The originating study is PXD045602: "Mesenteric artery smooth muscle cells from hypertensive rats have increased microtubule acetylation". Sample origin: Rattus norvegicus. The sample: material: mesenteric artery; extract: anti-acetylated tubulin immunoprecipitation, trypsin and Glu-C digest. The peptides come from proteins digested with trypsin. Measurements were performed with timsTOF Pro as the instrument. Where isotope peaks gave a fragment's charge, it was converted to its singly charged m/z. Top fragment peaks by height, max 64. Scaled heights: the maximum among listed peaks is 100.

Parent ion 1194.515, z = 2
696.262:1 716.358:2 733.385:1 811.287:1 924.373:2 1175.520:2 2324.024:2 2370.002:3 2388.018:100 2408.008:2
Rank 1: GEAM[Oxidation]QYDLSTTGGN[Ammonia-loss]SGSPVFNEK (prob. 25%); alternatively GEAM[Oxidation]QYDLSTTGGNSGSPVFN[Ammonia-loss]EK (prob. 10%)
Labelled peaks (best match): {"696.262": "b_6", "716.358": "y_6-NH3", "733.385": "y_6", "811.287": "b_7", "924.373": "b_8", "1175.520": "y_12", "2388.018": "p"}